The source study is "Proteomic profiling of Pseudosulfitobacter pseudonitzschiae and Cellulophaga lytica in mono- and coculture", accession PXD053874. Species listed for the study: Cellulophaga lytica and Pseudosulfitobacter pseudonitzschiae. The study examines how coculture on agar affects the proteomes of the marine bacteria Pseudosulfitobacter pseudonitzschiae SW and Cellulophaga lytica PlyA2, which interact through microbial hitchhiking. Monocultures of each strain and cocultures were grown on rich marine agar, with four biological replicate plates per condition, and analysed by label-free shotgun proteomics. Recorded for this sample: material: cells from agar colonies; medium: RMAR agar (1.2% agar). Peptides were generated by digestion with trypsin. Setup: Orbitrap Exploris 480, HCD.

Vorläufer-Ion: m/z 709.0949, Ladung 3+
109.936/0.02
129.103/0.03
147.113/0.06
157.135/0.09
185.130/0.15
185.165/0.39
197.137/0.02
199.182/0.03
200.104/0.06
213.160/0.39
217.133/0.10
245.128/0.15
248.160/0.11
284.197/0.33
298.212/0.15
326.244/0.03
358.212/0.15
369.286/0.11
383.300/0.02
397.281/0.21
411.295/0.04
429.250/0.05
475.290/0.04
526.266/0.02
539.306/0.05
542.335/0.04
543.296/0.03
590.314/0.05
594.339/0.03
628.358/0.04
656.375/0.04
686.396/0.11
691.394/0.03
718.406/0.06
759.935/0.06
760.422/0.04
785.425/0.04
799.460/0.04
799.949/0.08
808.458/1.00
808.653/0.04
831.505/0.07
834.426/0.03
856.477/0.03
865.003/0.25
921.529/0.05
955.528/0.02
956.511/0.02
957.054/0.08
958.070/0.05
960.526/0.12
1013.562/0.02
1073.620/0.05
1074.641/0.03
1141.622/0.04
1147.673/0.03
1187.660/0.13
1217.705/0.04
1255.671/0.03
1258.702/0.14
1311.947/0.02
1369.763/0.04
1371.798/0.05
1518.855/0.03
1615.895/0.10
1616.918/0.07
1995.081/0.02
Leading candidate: VLAIIPFLANLELKDNITK, probability 99%
Molecular formula: C100H169N23O27; Precursor mass error: +3.3 ppm; Bond coverage: 16 of 18; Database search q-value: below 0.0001; Species: Cellulophaga lytica; Precursor neutral mass: 2124.263 Da
Annotated peaks: 129.103 y1-H2O; 147.113 y1; 157.135 LA-CO internal; 185.130 LA internal; 185.165 a2; 213.160 b2; 217.133 PF-CO internal; 245.128 PF internal; 248.160 y2; 284.197 b3; 298.212 LAI internal; 358.212 IPF internal; 369.286 a4; 397.281 b4; 411.295 LAII internal; 429.250 PFLA internal; 475.290 y4; 543.296 PFLAN internal; 590.314 y5; 594.339 y10^2; 656.375 PFLANL internal; 686.396 y12^2; 718.406 y6; 759.935 y13^2; 799.460 y14-H2O^2; 799.949 y14-NH3^2; 808.458 y14^2; 831.505 y7; 856.477 y15-NH3^2; 865.003 y15^2; 921.529 y16^2; 957.054 y17^2; 960.526 y8; 1073.620 y9; 1187.660 y10; 1258.702 y11; 1371.798 y12; 1518.855 y13; 1615.895 y14